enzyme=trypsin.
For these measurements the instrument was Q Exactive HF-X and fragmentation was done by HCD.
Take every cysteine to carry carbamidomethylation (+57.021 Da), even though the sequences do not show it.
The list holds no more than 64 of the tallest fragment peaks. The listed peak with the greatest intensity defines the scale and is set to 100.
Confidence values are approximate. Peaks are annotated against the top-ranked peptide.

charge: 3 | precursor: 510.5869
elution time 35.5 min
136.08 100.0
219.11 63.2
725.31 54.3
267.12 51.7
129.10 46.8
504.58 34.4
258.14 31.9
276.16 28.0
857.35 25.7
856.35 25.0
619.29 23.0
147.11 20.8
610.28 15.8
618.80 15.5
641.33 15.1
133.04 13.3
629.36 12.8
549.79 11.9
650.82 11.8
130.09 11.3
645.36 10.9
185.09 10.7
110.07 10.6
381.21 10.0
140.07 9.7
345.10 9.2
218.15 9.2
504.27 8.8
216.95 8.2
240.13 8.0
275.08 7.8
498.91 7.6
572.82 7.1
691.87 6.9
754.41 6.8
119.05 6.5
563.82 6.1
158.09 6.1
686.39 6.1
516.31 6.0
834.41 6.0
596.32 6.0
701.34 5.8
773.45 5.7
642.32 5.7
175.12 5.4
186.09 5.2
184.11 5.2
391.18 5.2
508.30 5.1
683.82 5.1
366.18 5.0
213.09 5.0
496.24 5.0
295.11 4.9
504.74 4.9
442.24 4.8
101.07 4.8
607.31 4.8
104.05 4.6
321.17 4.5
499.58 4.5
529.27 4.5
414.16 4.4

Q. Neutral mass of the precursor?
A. The m/z less the proton mass (1.00728), all multiplied by 3, is 1528.739 Da.

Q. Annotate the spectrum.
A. y1 +K 147.11; y2 +E 276.16; y3 +D 391.18; y4 +L 504.27; y5 +H 641.33; y5^2+ 321.17; y6 +I 754.41; y9^2+ +SEK 549.79; y10^2+ +D 607.31; y11^2+ +S 650.82; y12^2+ +T 701.34; y1-H2O 129.10; y1-NH3 130.09; y2-H2O 258.14; b2-NH3 213.09; b4-H2O 414.16; b9-H2O^2+ 504.74; b11-H2O^2+ 618.80; b11-NH3^2+ 619.29; a1 101.07; precursor-H2O^3+ 504.58; internal-HLD 366.18; H immonium 110.07

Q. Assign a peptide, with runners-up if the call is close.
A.
* QTSDSEKIHLDEK, 0.99

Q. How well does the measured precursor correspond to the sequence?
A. The error is +1.3 ppm relative to the theoretical m/z of 510.5862.

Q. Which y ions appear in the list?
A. y1, y2, y3, y4, y5, y6, y9, y10, y11 and y12.

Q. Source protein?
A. Transaldolase (Taldo1, Q93092), residues 280 to 292.